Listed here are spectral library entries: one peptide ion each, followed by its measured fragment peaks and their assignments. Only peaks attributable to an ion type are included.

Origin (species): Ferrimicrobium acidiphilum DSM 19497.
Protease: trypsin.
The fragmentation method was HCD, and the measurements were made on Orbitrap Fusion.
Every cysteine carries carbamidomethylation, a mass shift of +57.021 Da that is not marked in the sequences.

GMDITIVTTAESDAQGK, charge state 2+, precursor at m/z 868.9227
x 304.0972 ab 1900 assignment b3
x 403.2344 ab 671 assignment y4
x 500.2209 ab 1184 assignment b5-H2O
x 518.2320 ab 1717 assignment b5
x 605.2908 ab 1297 assignment y6
x 613.3026 ab 2163 assignment b6-H2O
x 631.3171 ab 999 assignment b6
x 730.3848 ab 927 assignment b7
x 734.3345 ab 2108 assignment y7
x 805.3728 ab 2683 assignment y8
x 906.4178 ab 3405 assignment y9
x 1007.4672 ab 8261 assignment y10
x 1106.5367 ab 9999 assignment y11
x 1219.6210 ab 3498 assignment y12
x 1320.6637 ab 4533 assignment y13
ID confidence: 99%